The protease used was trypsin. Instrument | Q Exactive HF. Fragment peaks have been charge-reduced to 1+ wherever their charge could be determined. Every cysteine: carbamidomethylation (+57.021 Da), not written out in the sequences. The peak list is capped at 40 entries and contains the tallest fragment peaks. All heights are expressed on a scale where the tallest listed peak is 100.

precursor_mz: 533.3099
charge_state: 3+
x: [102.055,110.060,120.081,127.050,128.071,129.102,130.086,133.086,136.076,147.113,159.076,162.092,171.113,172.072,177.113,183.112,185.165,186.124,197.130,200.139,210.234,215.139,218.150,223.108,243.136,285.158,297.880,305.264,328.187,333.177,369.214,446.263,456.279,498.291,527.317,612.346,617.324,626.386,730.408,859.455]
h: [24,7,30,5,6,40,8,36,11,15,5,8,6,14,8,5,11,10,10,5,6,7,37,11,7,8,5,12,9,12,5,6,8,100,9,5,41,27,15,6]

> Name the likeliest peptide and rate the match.
- LGKLDVLELGNLDAK (firm, 99%)

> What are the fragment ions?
{"147.11": "y1", "218.15": "y2", "333.18": "y3", "446.26": "y4", "617.32": "y6", "730.41": "y7", "859.46": "y8", "171.11": "b2", "527.32": "b5", "626.39": "b6", "129.10": "y1-H2O", "130.09": "y1-NH3", "200.14": "y2-H2O", "285.16": "internal LGN", "328.19": "internal LDV", "456.28": "internal KLDV", "102.06": "immonium E"}

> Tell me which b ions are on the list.
b2, b5 and b6.

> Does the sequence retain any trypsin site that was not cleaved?
The enzyme failed to cut after K3, giving a count of 1.